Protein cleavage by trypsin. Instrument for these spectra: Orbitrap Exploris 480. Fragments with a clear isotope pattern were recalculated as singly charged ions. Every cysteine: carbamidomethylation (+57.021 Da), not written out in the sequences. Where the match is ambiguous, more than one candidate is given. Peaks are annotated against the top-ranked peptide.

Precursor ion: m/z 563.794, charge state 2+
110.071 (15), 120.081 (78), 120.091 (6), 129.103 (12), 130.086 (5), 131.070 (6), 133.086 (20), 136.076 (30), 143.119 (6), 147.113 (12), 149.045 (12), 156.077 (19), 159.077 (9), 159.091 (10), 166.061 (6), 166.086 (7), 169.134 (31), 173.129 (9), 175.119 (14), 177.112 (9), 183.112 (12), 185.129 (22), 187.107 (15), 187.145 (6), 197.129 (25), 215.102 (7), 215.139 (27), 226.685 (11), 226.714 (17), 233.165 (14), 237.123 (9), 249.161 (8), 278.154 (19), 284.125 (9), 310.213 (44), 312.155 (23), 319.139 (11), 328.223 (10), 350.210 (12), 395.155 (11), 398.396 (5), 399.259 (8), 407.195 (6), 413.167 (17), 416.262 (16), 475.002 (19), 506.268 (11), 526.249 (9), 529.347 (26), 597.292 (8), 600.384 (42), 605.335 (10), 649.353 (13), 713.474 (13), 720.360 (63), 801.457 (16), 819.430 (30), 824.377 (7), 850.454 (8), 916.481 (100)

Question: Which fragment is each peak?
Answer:
y1-H2O: 129.103
y1-NH3: 130.086
y1: 147.113
a2: 183.112
y2: 278.154
internal PVD: 312.155
y3: 407.195
y4: 506.268
y5: 605.335
y6: 720.360
y7: 819.430
y8: 916.481

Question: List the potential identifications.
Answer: [-17.0265]-QVPVDVVEMK
Match confidence: 99%

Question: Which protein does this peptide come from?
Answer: Eukaryotic translation initiation factor 3 subunit B (EIF3B, P55884), residues 553 to 562.

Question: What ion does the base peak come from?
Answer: At m/z 916.481: y8, corresponding to the last 8 residues (PVDVVEMK), charge 1+.